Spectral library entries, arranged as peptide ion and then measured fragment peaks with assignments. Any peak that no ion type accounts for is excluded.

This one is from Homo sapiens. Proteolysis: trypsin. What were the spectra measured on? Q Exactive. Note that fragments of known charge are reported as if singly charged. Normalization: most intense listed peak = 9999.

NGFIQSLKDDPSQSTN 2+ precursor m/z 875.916
    234.107/212 "y2"
    291.145/244 "a3"
    319.139/2082 "b3"
    321.140/732 "y3"
    404.229/113 "a4"
    415.194/142 "b4-NH3"
    432.170/118 "y4-NH3"
    432.223/1324 "b4"
    449.200/449 "y4"
    536.229/151 "y5"
    616.261/412 "y6-NH3"
    629.305/178 "b6-H2O"
    630.291/242 "b6-NH3"
    633.283/2397 "y6"
    647.314/474 "b6"
    742.389/310 "b7-H2O"
    748.308/223 "y7"
    760.393/771 "b7"
    863.338/132 "y8"
    888.495/144 "b8"
    991.431/527 "y9"
    1101.524/116 "b10-NH3"
    1104.516/104 "y10"
    1118.546/422 "b10"
    1191.553/319 "y11"
    1284.618/274 "b12-H2O"
    1302.640/179 "b12"
    1412.671/969 "b13-H2O"
    1430.693/1260 "b13"
    1499.709/840 "b14-H2O"
    1517.722/806 "b14"
    1579.758/195 "y14"
    1600.756/1265 "b15-H2O"
    1618.770/546 "b15"
    1750.825/9999 "precursor"
Match probability: 0.99